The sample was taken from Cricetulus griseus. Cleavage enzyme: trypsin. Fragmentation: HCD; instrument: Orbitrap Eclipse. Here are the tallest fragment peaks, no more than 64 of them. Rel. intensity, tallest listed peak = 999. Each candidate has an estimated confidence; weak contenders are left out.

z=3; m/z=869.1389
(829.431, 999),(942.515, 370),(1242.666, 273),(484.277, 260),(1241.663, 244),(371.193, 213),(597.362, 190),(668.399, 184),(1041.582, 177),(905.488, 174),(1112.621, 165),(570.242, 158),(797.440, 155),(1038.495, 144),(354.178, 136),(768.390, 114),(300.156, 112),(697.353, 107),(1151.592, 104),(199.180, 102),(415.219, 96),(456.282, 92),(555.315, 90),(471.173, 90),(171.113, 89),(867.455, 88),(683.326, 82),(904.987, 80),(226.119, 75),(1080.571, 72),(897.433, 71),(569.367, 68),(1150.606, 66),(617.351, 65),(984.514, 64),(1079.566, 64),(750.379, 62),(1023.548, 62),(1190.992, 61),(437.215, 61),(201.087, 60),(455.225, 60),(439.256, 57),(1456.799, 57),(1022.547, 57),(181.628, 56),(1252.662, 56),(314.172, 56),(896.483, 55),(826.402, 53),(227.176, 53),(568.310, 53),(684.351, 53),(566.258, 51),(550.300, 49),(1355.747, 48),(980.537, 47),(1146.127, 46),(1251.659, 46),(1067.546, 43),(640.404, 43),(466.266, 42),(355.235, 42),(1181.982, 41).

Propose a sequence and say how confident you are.
GLEALLAEPQQTIEAVIPDEEVIK, almost certain, 99%

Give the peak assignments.
829.431 (y7); 942.515 (y8); 1242.666 (y11 isotope); 484.277 (b5); 1241.663 (y11); 371.193 (b4); 597.362 (b6); 668.399 (b7); 1041.582 (y9); 1112.621 (y10); 570.242 (internal-PDEEV); 797.440 (b8); 354.178 (internal-PQQ); 300.156 (b3); 697.353 (internal-PQQTIE); 199.180 (internal-LL-CO); 415.219 (y7(2+)); 456.282 (a5); 471.173 (internal-PDEE); 171.113 (b2); 683.326 (internal-PDEEVI); 904.987 (y16(2+)); 226.119 (internal-PQ); 569.367 (a6); 1150.606 (b11); 617.351 (y5); 1023.548 (b10 isotope); 201.087 (internal-EA); 455.225 (internal-PQQT); 1022.547 (b10); 1252.662 (b12 isotope); 314.172 (internal-LEA); 227.176 (internal-LL); 568.310 (internal-PQQTI); 1251.659 (b12); 640.404 (a7); 466.266 (b5-H2O)

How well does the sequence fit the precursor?
Referenced to the computed m/z of 869.1372, the error is +1.9 ppm.

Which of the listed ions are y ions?
y5, y7, y8, y9, y10, y11 and y16.

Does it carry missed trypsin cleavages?
Zero.

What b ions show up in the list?
b2, b3, b4, b5, b6, b7, b8, b10, b11 and b12.